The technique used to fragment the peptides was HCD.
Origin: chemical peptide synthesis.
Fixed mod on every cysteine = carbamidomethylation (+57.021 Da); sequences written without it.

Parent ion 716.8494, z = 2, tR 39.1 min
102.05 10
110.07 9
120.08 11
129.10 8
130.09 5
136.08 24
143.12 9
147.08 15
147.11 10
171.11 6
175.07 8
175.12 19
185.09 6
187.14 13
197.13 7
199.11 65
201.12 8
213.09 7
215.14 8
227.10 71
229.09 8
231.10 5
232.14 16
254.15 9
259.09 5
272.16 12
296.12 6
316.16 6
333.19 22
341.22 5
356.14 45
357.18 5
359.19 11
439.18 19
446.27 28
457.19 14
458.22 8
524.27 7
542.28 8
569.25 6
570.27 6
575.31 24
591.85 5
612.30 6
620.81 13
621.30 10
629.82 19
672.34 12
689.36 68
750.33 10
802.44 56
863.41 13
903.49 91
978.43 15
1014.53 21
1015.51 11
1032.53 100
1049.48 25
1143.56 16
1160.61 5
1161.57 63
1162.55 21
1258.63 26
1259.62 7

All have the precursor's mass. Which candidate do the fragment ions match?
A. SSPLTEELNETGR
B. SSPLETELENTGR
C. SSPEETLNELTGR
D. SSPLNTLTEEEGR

Which one? C, SSPEETLNELTGR. Counting the matched b and y ions gives 8 for A, 8 for B, 13 for C and 6 for D.

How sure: near certain, 99%
Peaks accounted for: [(102.05, "imm(E)"), (147.08, "a2"), (175.07, "b2"), (175.12, "y1"), (185.09, "internal-SP"), (187.14, "internal-TL-CO"), (197.13, "internal-TL-H2O"), (199.11, "internal-PE-CO"), (213.09, "internal-ET-H2O"), (215.14, "internal-TL"), (227.10, "internal-PE"), (231.10, "internal-ET"), (232.14, "y2"), (254.15, "internal-LTG-H2O"), (259.09, "internal-EE"), (272.16, "internal-LTG"), (316.16, "y3-NH3"), (333.19, "y3"), (356.14, "internal-PEE"), (357.18, "internal-LNE"), (446.27, "y4"), (457.19, "internal-PEET"), (458.22, "internal-ETLN"), (570.27, "internal-PEETL"), (575.31, "y5"), (620.81, "y11-H2O(2+)"), (629.82, "y11(2+)"), (672.34, "y6-NH3"), (689.36, "y6"), (802.44, "y7"), (903.49, "y8"), (1015.51, "y9-NH3"), (1032.53, "y9"), (1143.56, "y10-H2O"), (1161.57, "y10"), (1258.63, "y11")]